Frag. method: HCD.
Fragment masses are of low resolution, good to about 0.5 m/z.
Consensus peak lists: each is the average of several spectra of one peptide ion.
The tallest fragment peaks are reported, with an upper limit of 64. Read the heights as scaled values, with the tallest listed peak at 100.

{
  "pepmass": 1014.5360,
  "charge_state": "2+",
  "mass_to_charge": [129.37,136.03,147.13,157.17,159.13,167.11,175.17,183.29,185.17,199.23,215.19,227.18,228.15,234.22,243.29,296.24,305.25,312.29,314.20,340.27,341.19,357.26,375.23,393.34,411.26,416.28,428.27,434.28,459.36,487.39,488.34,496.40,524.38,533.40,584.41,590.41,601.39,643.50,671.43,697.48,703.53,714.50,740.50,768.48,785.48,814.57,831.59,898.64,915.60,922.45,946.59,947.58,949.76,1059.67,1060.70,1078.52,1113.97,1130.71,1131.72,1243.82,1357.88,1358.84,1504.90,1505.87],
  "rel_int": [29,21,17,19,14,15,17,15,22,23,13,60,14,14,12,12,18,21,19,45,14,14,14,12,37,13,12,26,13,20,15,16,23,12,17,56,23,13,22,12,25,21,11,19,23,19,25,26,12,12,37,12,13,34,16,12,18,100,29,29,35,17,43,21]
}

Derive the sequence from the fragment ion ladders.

The precursor's neutral mass is 2027.057 Da, given m/z 1014.5360 and charge 2+.

In the y series, reading runs from the C-terminus and begins at water plus a proton (19.018):
y1 147.13: +128.11 = K/Q
y2 234.22: +87.09 = S
y3 305.25: +71.03 = A
y4 434.28: +129.03 = E
y5 533.40: +99.12 = V
y6 590.41: +57.01 = G
y7 703.53: +113.12 = L/I
y8 831.59: +128.06 = K/Q
y9 946.59: +115.00 = D
y10 1059.67: +113.08 = L/I
y11 1130.71: +71.04 = A
y12 1243.82: +113.11 = L/I
y13 1357.88: +114.06 = N
y14 1504.90: +147.02 = F
Gap from the last y ion to MH+: 523.16 = an unassigned stretch

Beginning at a proton (1.007), read the b ions from the N-terminus:
b2 185.17: +184.16 = a gap (could be A + L/I, or P + S, in either order)
b4 411.26: +226.09 = a gap (could be E + P, or L/I + L/I, in either order)
b5 524.38: +113.12 = L/I
b6 671.43: +147.05 = F
b7 785.48: +114.05 = N
b8 898.64: +113.16 = L/I

What the steps support is [184.16][226.09]LFNLALD(K/Q)LGVEAS(K/Q); they leave the rest open. Any L could be I.

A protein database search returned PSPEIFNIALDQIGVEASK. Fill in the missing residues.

184.16 = PS (calculated 184.085)
226.09 = PE (calculated 226.095)
Total: 2027.058 Da calculated, 2027.057 Da from the precursor.

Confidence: 99%
Labelled peaks:
mz,ion
147.13,y1
157.17,a2
167.11,b2-H2O
185.17,b2
234.22,y2
305.25,y3
393.34,b4-H2O
411.26,b4
416.28,y4-H2O
434.28,y4
496.40,a5
524.38,b5
533.40,y5
590.41,y6
643.50,a6
671.43,b6
703.53,y7
768.48,b7-NH3
785.48,b7
814.57,y8-NH3
831.59,y8
898.64,b8
946.59,y9
947.58,y9 isotope
1059.67,y10
1060.70,y10 isotope
1130.71,y11
1131.72,y11 isotope
1243.82,y12
1357.88,y13
1358.84,y13 isotope
1504.90,y14
1505.87,y14 isotope